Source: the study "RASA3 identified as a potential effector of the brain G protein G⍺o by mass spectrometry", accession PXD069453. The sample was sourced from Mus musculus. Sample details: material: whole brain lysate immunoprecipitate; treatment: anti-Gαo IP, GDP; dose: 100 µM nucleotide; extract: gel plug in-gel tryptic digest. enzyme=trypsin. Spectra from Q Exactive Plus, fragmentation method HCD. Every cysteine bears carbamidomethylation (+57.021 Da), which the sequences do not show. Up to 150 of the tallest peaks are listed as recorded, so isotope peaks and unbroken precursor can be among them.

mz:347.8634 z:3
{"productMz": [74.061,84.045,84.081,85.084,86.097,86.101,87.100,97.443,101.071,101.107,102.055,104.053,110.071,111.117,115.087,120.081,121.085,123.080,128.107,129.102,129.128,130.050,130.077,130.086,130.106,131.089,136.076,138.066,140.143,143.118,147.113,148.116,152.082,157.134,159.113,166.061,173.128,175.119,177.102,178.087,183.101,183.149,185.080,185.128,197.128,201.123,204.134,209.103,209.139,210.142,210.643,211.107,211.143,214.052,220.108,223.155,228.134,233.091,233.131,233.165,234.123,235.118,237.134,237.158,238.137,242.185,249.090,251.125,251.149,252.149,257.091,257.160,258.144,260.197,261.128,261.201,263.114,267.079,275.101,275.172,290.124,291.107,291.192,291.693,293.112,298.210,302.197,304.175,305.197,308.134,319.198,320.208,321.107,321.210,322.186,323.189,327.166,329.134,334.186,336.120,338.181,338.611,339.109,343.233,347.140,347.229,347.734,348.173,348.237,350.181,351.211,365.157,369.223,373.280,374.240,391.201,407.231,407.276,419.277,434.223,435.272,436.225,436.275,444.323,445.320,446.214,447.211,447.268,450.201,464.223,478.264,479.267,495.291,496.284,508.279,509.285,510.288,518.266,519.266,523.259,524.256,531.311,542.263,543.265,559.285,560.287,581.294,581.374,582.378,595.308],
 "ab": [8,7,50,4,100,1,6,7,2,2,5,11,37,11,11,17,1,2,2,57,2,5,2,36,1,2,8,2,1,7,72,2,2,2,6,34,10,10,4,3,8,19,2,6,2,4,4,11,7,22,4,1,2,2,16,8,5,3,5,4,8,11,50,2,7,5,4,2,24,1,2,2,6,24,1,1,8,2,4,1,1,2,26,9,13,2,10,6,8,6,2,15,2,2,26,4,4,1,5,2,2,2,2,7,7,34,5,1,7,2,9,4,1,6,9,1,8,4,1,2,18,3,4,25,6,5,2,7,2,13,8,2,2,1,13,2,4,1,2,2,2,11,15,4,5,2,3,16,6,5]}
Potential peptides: {"VHPISTM[Oxidation]IK": "99%"}
Monoisotopic mass: 1040.5689 Da | Precursor error: -0.5 ppm | Explained intensity: 42% | Bonds covered: 7 of 8 | Protein match: L-lactate dehydrogenase A chain (Ldha, P06151) | Residues: 270-278 | Stretches of unproven order: V1-H2
Fragment matches: 74.061 is y1²⁺; 84.081 is immonium K-NH3; 85.084 is immonium K-NH3 isotope; 86.097 is immonium L/I; 87.100 is immonium L/I isotope; 101.107 is immonium K; 104.053 is immonium M; 110.071 is immonium H; 129.102 is y1-H2O; 130.086 is y1-NH3; 131.089 is y1-NH3 isotope; 147.113 is y1; 148.116 is y1 isotope; 209.139 is a2; 237.134 is b2; 238.137 is b2 isotope; 242.185 is y2-H2O; 260.197 is y2; 261.201 is y2 isotope; 334.186 is b3; 336.120 is STM[Oxidation] internal; 343.233 is y3-CH4SO; 407.231 is y3; 419.277 is a4; 447.268 is b4; 508.279 is y4; 509.285 is y4 isotope; 531.311 is y5-CH4SO; 595.308 is y5